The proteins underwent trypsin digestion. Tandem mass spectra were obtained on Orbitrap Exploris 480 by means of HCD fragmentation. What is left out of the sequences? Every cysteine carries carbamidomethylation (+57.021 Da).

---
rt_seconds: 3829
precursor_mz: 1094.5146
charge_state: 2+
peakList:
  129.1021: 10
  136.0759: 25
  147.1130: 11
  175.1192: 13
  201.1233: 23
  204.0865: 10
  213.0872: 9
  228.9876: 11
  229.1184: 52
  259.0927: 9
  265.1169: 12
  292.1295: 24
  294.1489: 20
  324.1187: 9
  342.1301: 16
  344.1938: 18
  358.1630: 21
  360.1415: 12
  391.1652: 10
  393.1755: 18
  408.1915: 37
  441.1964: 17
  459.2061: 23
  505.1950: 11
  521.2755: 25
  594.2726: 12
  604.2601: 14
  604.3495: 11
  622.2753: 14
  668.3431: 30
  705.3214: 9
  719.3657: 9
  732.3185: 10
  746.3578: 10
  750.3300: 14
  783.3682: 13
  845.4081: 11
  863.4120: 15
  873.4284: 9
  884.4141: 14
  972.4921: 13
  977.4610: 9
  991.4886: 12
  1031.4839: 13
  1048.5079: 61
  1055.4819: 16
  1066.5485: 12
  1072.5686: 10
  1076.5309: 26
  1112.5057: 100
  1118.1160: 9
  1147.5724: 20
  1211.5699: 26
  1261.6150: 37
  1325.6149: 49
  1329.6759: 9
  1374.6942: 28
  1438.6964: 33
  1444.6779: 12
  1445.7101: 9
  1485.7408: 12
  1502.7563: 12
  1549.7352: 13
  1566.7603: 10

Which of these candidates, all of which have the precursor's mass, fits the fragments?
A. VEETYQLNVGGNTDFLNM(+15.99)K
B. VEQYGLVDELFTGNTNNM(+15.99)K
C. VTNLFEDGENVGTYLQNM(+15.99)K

Candidate A: VEETYQLNVGGNTDFLNM(+15.99)K.

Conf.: high
Assignments:
ion	m/z
y1-H2O+	129.1021
Y immonium	136.0759
y1+	147.1130
a2+	201.1233
b2+	229.1184
int(EE)	259.0927
int(TY)	265.1169
int(YQ)	292.1295
y2+	294.1489
int(EET-H2O)	342.1301
y3-CH4SO+	344.1938
b3+	358.1630
int(EET)	360.1415
y3-NH3+	391.1652
int(TYQ)	393.1755
y3+	408.1915
b4-H2O+	441.1964
b4+	459.2061
y4+	521.2755
b5-H2O+	604.2601
y5-CH4SO+	604.3495
b5+	622.2753
y5+	668.3431
b6-H2O+	732.3185
b6+	750.3300
y6+	783.3682
b7-H2O+	845.4081
b7+	863.4120
y7+	884.4141
b8+	977.4610
y9-CH4SO+	991.4886
y10-CH4SO+	1048.5079
y9+	1055.4819
b9+	1076.5309
y10+	1112.5057
y11-CH4SO+	1147.5724
y11+	1211.5699
y12-CH4SO+	1261.6150
y12+	1325.6149
y13-CH4SO+	1374.6942
y13+	1438.6964
y14-CH4SO+	1502.7563
y14-NH3+	1549.7352
y14+	1566.7603